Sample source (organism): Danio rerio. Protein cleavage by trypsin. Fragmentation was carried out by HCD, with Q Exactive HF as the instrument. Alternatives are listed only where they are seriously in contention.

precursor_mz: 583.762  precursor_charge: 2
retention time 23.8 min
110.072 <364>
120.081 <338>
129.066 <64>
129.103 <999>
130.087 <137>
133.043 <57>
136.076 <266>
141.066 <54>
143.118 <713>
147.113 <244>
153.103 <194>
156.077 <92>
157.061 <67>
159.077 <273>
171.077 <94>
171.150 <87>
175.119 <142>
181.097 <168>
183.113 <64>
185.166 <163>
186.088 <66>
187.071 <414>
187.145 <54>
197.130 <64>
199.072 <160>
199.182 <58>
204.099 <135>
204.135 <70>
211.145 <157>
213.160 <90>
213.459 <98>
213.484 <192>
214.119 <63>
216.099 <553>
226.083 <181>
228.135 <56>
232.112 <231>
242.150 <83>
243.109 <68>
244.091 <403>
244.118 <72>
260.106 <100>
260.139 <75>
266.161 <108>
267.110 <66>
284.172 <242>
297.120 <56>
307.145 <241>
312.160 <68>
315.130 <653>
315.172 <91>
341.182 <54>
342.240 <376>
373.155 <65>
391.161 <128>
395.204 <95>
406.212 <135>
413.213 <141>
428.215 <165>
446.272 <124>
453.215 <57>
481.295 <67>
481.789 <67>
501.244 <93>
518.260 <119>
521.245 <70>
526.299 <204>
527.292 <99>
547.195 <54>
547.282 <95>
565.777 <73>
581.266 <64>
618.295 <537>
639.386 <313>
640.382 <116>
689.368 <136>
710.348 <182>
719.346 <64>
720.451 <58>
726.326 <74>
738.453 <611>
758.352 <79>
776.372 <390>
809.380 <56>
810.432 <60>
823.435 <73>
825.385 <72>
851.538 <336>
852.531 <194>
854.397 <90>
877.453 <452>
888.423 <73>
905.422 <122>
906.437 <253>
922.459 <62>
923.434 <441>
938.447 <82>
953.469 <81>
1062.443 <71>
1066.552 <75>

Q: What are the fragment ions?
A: {"y1 +K": 147.113, "y2 +C[+57.0215]": 307.145, "y3 +V": 406.212, "y4 +D": 521.245, "y5 +P": 618.295, "y6 +T": 719.346, "y7 +G": 776.372, "y8 +F": 923.434, "b2 +NE": 244.091, "b3 +F": 391.161, "y1-18": 129.103, "y1-17": 130.087, "y7-18": 758.352, "y8-18": 905.422, "y8-18^2": 453.215, "b2-18": 226.083, "b3-18": 373.155, "a2": 216.099, "int(PDV)": 312.160, "F immonium": 120.081, "C(cam) immonium": 133.043}

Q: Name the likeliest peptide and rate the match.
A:
#1 NEFGTPDVC[+57.0215]K (confidence 99%)